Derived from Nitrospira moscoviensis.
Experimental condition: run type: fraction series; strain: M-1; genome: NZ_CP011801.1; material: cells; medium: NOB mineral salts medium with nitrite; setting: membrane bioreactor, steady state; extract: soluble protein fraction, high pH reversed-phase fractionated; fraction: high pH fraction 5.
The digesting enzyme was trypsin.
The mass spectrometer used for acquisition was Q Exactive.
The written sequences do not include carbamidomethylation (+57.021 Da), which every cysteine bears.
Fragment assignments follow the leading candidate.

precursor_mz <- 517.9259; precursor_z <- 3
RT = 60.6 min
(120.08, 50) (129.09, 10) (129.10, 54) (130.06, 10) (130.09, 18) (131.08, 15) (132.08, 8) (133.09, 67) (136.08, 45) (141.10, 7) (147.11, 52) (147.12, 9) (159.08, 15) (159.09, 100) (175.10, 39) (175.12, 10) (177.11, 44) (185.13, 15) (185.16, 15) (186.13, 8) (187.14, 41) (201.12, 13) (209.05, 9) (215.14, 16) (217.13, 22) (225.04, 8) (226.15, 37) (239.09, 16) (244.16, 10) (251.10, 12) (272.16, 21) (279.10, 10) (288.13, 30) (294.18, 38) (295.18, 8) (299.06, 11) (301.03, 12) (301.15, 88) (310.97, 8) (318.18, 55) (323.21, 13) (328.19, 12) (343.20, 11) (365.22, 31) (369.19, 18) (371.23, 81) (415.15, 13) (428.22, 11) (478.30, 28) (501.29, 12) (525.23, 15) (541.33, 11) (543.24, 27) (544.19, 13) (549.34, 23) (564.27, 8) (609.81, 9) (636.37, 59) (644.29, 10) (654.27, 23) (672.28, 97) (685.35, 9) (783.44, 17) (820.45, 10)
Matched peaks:
- y1 +K, 147.11
- y2 +F, 294.18
- y3 +A, 365.22
- y4 +L, 478.30
- y5 +A, 549.34
- y6 +S, 636.37
- y7 +F, 783.44
- b2 +KP, 226.15
- b4 +SD, 428.22
- b5 +D, 543.24
- b6 +E, 672.28
- y1-18, 129.10
- y1-17, 130.09
- b3-18, 295.18
- b5-18, 525.23
- b6-18, 654.27
- a6, 644.29
- internal SAL, 272.16
- internal SALA, 343.20
- internal PSDD, 415.15
- internal PSDDE, 544.19
- immonium F, 120.08
Proposed peptide: KPSDDEPFSALAFK
Reliability: very strong, 99%
Calculated monoisotopic mass: 1550.7617 Da
Bond coverage: 11 of 13
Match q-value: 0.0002
From protein: Elongation factor G (fusA, A0A0K2G9I2)
Position in protein: 302-315
Species: Nitrospira moscoviensis
Measured neutral mass: 1550.756 Da
Order not fixed by the main ion series: K1-P2, S3-D4